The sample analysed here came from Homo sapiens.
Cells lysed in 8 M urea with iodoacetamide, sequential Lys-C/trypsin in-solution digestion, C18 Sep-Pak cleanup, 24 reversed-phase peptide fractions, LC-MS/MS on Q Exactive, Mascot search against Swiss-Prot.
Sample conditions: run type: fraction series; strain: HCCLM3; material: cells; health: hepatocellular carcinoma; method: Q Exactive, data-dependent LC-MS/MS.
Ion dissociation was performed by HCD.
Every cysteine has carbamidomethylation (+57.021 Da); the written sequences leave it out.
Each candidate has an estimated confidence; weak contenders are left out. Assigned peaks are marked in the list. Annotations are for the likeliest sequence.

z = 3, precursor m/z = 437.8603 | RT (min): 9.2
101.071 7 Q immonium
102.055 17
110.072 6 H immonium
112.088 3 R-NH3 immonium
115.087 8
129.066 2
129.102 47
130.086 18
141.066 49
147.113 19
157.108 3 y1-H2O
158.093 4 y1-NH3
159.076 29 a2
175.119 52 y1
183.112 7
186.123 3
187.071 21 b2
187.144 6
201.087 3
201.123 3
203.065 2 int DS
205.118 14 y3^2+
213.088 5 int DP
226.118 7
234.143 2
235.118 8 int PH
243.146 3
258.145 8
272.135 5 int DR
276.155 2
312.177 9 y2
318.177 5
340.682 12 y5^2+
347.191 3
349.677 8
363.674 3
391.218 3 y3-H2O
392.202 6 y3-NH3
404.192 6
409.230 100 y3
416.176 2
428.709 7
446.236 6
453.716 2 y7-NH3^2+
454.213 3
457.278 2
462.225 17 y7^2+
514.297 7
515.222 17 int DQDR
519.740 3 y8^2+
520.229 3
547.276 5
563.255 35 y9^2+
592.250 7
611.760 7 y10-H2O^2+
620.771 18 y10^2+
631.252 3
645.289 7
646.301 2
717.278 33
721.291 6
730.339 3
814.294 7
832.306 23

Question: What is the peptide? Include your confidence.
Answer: ADSDQDRDPHR [99%]